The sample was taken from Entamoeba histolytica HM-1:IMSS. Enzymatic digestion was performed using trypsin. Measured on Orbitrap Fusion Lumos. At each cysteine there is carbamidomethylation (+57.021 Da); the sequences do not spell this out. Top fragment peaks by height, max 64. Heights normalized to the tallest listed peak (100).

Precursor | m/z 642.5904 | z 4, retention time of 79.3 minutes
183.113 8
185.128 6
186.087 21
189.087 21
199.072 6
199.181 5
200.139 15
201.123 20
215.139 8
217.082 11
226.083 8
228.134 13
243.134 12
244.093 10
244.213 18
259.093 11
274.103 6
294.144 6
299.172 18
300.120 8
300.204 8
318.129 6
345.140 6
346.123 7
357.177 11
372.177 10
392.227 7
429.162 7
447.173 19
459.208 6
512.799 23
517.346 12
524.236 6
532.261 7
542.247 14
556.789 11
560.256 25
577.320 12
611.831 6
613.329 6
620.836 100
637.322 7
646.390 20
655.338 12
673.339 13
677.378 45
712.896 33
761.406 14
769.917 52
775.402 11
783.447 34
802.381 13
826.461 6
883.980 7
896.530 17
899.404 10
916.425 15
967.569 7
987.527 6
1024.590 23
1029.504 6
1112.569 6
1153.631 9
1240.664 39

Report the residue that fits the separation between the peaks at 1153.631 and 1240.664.
The spacing comes out at 87.033. That corresponds to serine (S), residue mass 87.032.

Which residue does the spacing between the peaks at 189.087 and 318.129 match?
Delta = 129.042; match: glutamate (E) (residue mass 129.043).

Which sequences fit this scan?
1. TSEELLENINAISEGALHETLRK - 99%

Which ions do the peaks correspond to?
620.836 [y11++]; 769.917 [y14++]; 677.378 [y12++]; 1240.664 [y11]; 783.447 [y6]; 712.896 [y13++]; 560.256 [b5]; 512.799 [y9++]; 1024.590 [y9]; 189.087 [b2]; 186.087 [internal NA]; 201.123 [internal IS]; 646.390 [y5]; 447.173 [b4]; 299.172 [internal INA]; 896.530 [y7]; 200.139 [y3-NH3++]; 916.425 [b8]; 761.406 [y14-NH3++]; 542.247 [b5-H2O]; 673.339 [b6]; 228.134 [internal NI]; 802.381 [b7]; 243.134 [internal EL]; 577.320 [y10++]; 517.346 [y4]; 357.177 [internal LEN]; 259.093 [internal EE]; 217.082 [internal SE]; 244.093 [internal EN]; 899.404 [b8-NH3]; 372.177 [internal EEL]; 1153.631 [y10]; 215.139 [internal TL]; 226.083 [internal EN-H2O]; 300.120 [b3-H2O]; 183.113 [internal IS-H2O]; 392.227 [y6++]; 429.162 [b4-H2O]; 532.261 [a5]; 967.569 [y8]; 346.123 [internal SEE]; 318.129 [b3]; 1029.504 [b9]; 345.140 [internal SEGA]; 611.831 [y11-H2O++]; 274.103 [internal SEG]; 199.072 [internal SE-H2O]; 185.128 [internal AI]; 459.208 [internal SEEL]; 826.461 [y15++]

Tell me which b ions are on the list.
b2, b3, b4, b5, b6, b7, b8 and b9.